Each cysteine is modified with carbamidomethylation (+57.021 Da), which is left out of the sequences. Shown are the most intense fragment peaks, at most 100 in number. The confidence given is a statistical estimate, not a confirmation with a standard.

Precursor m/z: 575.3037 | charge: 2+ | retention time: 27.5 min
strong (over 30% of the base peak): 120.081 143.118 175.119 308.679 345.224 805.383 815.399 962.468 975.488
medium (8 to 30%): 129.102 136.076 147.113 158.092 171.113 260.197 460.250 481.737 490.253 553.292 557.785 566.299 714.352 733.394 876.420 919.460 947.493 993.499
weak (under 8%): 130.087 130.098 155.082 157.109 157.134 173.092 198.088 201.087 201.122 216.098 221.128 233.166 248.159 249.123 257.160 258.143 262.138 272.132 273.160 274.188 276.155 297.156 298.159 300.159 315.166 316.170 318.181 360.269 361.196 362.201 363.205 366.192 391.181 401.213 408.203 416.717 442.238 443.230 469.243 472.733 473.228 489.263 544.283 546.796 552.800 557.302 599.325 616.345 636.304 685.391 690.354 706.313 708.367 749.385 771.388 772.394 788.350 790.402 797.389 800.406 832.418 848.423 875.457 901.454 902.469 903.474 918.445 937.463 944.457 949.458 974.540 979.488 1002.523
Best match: GIFTDRDAVR, probability 99%
Monoisotopic mass: 1148.5938 Da; Precursor mass error: -0.8 ppm; Share of listed intensity explained: 73%; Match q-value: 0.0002; Neutral mass: 1148.593 Da
What each peak is:
| m/z | ion |
|---|---|
| 120.08 | imm. F |
| 143.12 | a2+ |
| 157.11 | y1-H2O+ |
| 158.09 | y1-NH3+ |
| 171.11 | b2+ |
| 175.12 | y1+ |
| 221.13 | int FT-CO |
| 249.12 | int FT |
| 257.16 | y2-NH3+ |
| 274.19 | y2+ |
| 308.68 | y5++ |
| 318.18 | b3+ |
| 345.22 | y3+ |
| 366.19 | y6++ |
| 401.21 | b4-H2O+ |
| 408.20 | y7-NH3++ |
| 416.72 | y7++ |
| 442.24 | y4-H2O+ |
| 443.23 | y4-NH3+ |
| 460.25 | y4+ |
| 481.74 | y8-NH3++ |
| 490.25 | y8++ |
| 546.80 | y9++ |
| 566.30 | parent-H2O++ |
| 599.33 | y5-NH3+ |
| 616.35 | y5+ |
| 690.35 | b6+ |
| 714.35 | y6-NH3+ |
| 788.35 | b7-NH3+ |
| 805.38 | b7+ |
| 815.40 | y7-NH3+ |
| 832.42 | y7+ |
| 848.42 | a8+ |
| 876.42 | b8+ |
| 947.49 | a9+ |
| 962.47 | y8-NH3+ |
| 975.49 | b9+ |
| 979.49 | y8+ |

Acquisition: Sample details: organism: Metallosphaera javensis and Candidatus Micrarchaeota ARM-1; material: whole cells; treatment: co-culture with symbiont ARM-1. The peptides result from digestion with trypsin. The instrument in this experiment was Orbitrap Exploris 480; ions were fragmented by HCD.